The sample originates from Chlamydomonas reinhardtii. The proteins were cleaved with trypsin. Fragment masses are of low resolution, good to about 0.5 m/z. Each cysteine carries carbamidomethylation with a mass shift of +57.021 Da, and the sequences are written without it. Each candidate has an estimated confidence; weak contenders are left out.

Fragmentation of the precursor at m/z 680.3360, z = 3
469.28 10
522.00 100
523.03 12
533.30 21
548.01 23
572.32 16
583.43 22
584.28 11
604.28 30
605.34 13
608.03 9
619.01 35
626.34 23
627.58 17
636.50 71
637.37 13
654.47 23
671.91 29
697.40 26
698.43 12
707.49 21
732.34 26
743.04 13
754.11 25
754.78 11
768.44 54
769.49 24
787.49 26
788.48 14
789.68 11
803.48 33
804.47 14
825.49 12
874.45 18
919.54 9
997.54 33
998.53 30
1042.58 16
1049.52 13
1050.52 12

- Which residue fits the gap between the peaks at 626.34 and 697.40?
  A difference of 71.06 is observed; it matches alanine (A), residue mass 71.04.

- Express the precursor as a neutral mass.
  By the relation M = (m/z − 1.00728) × 3, M is 2037.986 Da.

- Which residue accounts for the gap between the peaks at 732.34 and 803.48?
  The gap comes to 71.14. The residue that fits is alanine (A), residue mass 71.04.

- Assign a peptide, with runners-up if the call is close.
  * LLEQAAAAGGDPAAAQAEADAK (confidence 0.99)

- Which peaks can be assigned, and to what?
  522.00 y11++; 533.30 y5+; 548.01 b12++; 583.43 b13++; 604.28 y6+; 605.34 y6+ iso1; 608.03 y13++; 619.01 b14++; 626.34 b6+; 636.50 y14++; 654.47 b15++; 671.91 y15++; 697.40 b7+; 698.43 b7+ iso1; 707.49 y16++; 732.34 y7+; 743.04 y17++; 754.11 b17++; 768.44 b8+; 769.49 b8+ iso1; 803.48 y8+; 804.47 y8+ iso1; 825.49 b9+; 874.45 y9+; 997.54 b11+; 1042.58 y11+

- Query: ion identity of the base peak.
  At m/z 522.00 the ion is y11++, which denotes the last 11 residues (PAAAQAEADAK), charge 2+.

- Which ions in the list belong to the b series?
  b6, b7, b8, b9, b11, b12, b13, b14, b15 and b17.

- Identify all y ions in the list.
  y5, y6, y7, y8, y9, y11, y13, y14, y15, y16 and y17.

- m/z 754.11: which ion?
  The ion observed at m/z 754.11 is b17++. It represents the first 17 residues (LLEQAAAAGGDPAAAQA), charge 2+.